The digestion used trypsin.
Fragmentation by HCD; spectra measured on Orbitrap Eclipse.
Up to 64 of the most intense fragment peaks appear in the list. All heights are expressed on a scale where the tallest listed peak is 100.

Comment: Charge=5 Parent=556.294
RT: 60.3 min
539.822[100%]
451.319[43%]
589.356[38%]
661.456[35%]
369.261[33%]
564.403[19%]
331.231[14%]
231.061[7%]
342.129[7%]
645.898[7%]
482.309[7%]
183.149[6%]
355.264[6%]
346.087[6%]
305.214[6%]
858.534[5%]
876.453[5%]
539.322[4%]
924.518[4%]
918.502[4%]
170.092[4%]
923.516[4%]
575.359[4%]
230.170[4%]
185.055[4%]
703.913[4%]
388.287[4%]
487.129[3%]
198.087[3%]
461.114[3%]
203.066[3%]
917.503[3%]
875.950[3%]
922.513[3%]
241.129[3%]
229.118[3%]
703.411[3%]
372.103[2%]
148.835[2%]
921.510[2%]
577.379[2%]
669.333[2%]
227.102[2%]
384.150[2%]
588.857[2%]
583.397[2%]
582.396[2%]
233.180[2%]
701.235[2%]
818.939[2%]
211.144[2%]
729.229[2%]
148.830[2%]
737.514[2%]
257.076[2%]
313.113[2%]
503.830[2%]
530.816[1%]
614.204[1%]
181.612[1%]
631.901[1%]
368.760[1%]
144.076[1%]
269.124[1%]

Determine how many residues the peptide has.
Residue count: 17.

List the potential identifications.
(tmtpro)-K(tmtpro)PEDVLDDDDAGS(ph)APLK(tmtpro)
Confidence in the match: 99%
Other candidates: none close

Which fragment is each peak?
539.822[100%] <b4(2+)>
451.319[43%] <y1>
589.356[38%] <b5(2+)>
661.456[35%] <y3>
369.261[33%] <b1(2+)>
564.403[19%] <y2>
331.231[14%] <y3(2+)>
231.061[7%] <int DD>
342.129[7%] <int PED>
645.898[7%] <b6(2+)>
482.309[7%] <b3(2+)>
183.149[6%] <int PL-CO>
355.264[6%] <none>
346.087[6%] <int DDD>
305.214[6%] <tag ion>
858.534[5%] <y6-H3PO4>
876.453[5%] <b10(2+) 13C>
539.322[4%] <none>
924.518[4%] <none>
918.502[4%] <none>
170.092[4%] <none>
923.516[4%] <none>
575.359[4%] <none>
230.170[4%] <none>
185.055[4%] <none>
703.913[4%] <b7(2+) 13C>
388.287[4%] <none>
487.129[3%] <none>
198.087[3%] <none>
461.114[3%] <int DDDD>
203.066[3%] <int DD-CO>
917.503[3%] <none>
875.950[3%] <b10(2+)>
922.513[3%] <none>
241.129[3%] <none>
229.118[3%] <int LD>
703.411[3%] <b7(2+)>
372.103[2%] <none>
148.835[2%] <none>
921.510[2%] <none>
577.379[2%] <none>
669.333[2%] <none>
227.102[2%] <int PE>
384.150[2%] <none>
588.857[2%] <none>
583.397[2%] <none>
582.396[2%] <none>
233.180[2%] <none>
701.235[2%] <none>
818.939[2%] <none>
211.144[2%] <int PL>
729.229[2%] <none>
148.830[2%] <none>
737.514[2%] <b1>
257.076[2%] <none>
313.113[2%] <none>
503.830[2%] <none>
530.816[1%] <b4-H2O(2+)>
614.204[1%] <none>
181.612[1%] <none>
631.901[1%] <none>
368.760[1%] <none>
144.076[1%] <none>
269.124[1%] <none>

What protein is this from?
Basigin (BSG, P35613), residues 350 to 366.

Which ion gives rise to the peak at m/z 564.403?
m/z 564.403 corresponds to y2, i.e. the last 2 residues (LK), charge 1+.

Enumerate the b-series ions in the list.
b1, b3, b4, b5, b6, b7 and b10.

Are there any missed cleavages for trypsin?
Zero missed sites.